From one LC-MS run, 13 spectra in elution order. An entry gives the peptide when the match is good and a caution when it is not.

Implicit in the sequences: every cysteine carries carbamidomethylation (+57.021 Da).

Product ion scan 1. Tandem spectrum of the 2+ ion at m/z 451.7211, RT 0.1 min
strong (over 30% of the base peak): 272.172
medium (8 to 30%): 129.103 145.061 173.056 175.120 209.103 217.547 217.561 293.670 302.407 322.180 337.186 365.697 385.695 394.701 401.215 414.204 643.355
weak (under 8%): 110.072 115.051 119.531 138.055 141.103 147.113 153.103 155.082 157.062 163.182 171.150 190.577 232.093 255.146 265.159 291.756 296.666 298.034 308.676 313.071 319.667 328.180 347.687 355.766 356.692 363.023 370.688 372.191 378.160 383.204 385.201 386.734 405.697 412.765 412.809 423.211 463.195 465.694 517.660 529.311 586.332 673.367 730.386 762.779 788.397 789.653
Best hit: DGSK[+114.0429]EPR (0.85)
Identified fragments:
ion	m/z
y1	175.120
y2	272.172
y3	401.215
y4	643.355
y4++	322.180
y5	730.386
y5++	365.697
b2	173.056
y2-NH3	255.146
y3-H2O	383.204
y5-H2O++	356.692
y6-H2O++	385.201
y6-NH3++	385.695
a2	145.061
a3	232.093
internal-K[+114.0429]E	372.191

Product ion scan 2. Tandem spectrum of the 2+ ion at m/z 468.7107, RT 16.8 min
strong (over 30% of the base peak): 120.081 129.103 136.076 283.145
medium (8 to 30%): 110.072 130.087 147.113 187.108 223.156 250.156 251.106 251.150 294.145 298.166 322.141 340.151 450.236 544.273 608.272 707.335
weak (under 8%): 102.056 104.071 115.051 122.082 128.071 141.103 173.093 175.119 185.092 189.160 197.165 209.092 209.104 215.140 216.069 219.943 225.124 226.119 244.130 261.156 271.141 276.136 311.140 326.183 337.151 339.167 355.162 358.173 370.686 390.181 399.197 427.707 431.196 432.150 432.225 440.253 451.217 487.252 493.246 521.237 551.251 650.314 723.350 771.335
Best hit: unidentified

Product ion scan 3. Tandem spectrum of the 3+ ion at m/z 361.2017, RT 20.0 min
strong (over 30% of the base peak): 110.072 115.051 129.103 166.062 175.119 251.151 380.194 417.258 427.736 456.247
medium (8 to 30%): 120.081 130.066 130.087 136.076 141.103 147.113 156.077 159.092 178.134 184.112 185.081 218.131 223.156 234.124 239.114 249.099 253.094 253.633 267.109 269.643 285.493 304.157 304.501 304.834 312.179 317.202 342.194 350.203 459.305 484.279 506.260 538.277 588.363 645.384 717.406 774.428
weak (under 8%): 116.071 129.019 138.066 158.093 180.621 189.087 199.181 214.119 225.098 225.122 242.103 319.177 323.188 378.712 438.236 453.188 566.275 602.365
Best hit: LHEWVK[+114.0429]R (0.70)
Identified fragments:
ion	m/z
y1	175.119
y2	417.258
b2	251.151
b3	380.194
b4	566.275
y1-NH3	158.093
a2	223.156
a4	538.277
internal-HEW	453.188
Imm-H	110.072
Imm-W	159.092

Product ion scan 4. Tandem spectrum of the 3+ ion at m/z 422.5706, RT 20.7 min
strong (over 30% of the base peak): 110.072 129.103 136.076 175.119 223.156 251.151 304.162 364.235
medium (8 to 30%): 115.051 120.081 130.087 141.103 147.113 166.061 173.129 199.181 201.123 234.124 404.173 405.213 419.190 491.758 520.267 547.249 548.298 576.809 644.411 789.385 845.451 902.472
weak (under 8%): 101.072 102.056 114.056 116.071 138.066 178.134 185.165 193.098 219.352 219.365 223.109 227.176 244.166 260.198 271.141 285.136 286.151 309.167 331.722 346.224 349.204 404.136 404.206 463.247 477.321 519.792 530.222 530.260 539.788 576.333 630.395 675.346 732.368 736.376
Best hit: ILHIK[+114.0429]QDER (0.99)
Identified fragments:
ion	m/z
y1	175.119
y2	304.162
y3	419.190
y4	547.249
y5	789.385
y6	902.472
y7++	520.267
y8++	576.809
b2	227.176
b3	364.235
b4	477.321
y2-H2O	286.151
y4-NH3	530.222
b3-H2O	346.224
a2	199.181
internal-LH-CO	223.156
internal-LH	251.151
Imm-Q	101.072
Imm-E	102.056
Imm-H	110.072

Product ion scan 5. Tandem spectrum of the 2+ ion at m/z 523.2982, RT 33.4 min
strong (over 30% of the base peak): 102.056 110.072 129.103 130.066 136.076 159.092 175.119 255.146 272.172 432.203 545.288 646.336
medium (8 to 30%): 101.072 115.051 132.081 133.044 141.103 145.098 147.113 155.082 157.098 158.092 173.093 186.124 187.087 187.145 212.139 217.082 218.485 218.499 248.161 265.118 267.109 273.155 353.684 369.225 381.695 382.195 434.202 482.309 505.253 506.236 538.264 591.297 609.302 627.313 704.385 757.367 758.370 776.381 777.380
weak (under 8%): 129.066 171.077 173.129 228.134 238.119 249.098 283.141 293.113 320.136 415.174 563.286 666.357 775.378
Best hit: K[+114.0429]VLDDLTK (0.70)
Identified fragments:
ion	m/z
y1	147.113
y2	248.161
y5	591.297
y6	704.385
y1-H2O	129.103

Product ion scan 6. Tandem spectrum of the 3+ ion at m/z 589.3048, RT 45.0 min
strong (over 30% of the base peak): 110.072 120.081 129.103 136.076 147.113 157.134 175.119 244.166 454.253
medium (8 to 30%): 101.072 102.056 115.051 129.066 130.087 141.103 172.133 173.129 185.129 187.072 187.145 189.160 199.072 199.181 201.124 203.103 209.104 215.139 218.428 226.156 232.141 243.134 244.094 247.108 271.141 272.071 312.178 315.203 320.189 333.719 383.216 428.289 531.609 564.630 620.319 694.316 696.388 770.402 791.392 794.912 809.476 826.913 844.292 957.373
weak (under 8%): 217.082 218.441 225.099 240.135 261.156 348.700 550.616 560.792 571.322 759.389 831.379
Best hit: no confident match

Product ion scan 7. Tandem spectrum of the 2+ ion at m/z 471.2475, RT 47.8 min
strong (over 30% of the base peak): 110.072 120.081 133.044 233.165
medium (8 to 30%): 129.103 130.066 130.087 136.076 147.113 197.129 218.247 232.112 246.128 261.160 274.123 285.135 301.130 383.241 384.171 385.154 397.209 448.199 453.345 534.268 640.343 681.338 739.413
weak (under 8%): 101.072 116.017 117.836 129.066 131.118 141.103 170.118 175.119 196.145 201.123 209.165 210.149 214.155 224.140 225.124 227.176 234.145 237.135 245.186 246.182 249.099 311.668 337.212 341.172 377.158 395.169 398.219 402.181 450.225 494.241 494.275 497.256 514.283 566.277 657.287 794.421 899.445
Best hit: FLFHYSK (0.95)
Identified fragments:
ion	m/z
y1	147.113
y2	234.145
y3	397.209
y4	534.268
y5	681.338
y5++	341.172
y6	794.421
b2	261.160
y1-H2O	129.103
y1-NH3	130.087
a2	233.165
internal-FH	285.135
internal-HY	301.130
internal-LFH	398.219
internal-FHY	448.199
Imm-H	110.072
Imm-F	120.081
Imm-Y	136.076
Apparently also in the isolation window: QLCLCVEQHVK, 3+, precursor 471.90. Ions: y2 246.182, y3 383.241, b3 402.181, y5 640.343, y6 739.413, y7 899.445

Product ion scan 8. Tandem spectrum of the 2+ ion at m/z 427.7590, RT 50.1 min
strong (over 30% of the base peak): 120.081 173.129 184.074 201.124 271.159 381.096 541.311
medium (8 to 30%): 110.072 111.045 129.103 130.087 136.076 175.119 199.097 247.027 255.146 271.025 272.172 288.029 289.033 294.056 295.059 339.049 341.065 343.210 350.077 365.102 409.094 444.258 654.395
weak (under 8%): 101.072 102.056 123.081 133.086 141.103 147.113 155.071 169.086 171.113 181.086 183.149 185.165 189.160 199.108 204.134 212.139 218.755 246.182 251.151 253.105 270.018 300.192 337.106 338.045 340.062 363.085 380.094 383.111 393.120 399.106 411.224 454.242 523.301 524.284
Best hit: SILPTAPR (0.95)
Identified fragments:
ion	m/z
y1	175.119
y2	272.172
y3	343.210
y4	444.258
y5	541.311
y5++	271.159
y6	654.395
b2	201.124
y2-NH3	255.146
y5-H2O	523.301
y5-NH3	524.284
a2	173.129
internal-PT-CO	171.113
internal-PT	199.108

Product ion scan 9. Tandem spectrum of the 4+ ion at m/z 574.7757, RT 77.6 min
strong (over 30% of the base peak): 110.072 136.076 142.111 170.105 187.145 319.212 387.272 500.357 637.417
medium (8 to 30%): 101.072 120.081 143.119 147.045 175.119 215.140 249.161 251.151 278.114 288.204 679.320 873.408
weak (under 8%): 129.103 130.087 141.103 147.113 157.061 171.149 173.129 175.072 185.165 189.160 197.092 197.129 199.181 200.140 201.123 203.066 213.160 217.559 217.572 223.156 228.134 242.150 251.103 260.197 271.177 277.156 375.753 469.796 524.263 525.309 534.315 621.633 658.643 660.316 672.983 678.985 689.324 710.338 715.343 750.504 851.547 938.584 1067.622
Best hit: unknown

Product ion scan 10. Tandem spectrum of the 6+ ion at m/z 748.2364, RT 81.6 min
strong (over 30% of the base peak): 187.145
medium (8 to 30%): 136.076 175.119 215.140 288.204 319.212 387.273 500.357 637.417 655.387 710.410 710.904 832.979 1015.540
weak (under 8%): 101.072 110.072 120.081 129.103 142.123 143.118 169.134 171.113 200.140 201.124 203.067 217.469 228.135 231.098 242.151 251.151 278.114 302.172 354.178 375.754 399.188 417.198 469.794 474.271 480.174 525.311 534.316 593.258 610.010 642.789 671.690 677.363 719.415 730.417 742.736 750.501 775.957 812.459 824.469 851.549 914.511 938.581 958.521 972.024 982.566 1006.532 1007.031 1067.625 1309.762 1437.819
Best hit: no peptide assigned

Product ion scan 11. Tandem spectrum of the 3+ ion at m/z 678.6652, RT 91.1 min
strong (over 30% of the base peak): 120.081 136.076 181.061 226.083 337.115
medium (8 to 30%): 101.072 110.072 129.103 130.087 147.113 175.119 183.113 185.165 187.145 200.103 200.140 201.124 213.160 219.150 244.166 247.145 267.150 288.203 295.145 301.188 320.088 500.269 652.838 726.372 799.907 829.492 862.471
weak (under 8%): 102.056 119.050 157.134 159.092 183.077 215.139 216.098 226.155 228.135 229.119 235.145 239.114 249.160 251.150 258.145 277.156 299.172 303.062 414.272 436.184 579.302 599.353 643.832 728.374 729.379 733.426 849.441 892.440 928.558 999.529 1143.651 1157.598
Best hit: no peptide assigned

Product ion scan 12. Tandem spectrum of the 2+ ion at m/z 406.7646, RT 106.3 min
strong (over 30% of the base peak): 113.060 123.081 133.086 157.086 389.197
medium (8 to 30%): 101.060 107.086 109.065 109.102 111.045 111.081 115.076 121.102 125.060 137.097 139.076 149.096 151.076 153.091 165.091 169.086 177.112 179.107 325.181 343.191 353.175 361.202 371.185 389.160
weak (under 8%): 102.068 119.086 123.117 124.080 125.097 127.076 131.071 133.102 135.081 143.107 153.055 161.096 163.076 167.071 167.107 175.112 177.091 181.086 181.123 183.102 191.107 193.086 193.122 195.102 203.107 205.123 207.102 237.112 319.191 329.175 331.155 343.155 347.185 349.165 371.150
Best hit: none found

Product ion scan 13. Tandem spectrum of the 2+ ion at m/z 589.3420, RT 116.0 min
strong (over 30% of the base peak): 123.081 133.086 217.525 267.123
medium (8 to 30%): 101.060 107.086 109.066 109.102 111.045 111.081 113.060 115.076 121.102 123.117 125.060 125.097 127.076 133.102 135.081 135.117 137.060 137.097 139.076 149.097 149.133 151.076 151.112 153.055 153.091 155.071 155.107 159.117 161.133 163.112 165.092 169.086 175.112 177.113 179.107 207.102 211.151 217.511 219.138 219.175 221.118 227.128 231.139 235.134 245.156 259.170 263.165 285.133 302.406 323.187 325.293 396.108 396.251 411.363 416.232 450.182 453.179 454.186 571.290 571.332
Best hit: unidentified

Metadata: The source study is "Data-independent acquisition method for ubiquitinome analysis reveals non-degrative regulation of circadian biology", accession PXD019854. Organism: Homo sapiens. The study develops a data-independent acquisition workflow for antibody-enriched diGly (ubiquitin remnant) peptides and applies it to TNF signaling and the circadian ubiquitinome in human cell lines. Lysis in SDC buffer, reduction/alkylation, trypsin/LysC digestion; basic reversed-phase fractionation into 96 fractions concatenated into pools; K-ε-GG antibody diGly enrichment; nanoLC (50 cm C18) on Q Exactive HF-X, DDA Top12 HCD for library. Recorded for this sample: strain: U2OS; material: cells; treatment: MG132 (proteasome inhibitor); dose: 10 µM; time: 4 h; medium: DMEM with 10% fetal bovine serum; extract: diGly (K-ε-GG) antibody enrichment; fraction: pool P2. The protein sample was treated with trypsin for digestion. Fragmentation type: HCD.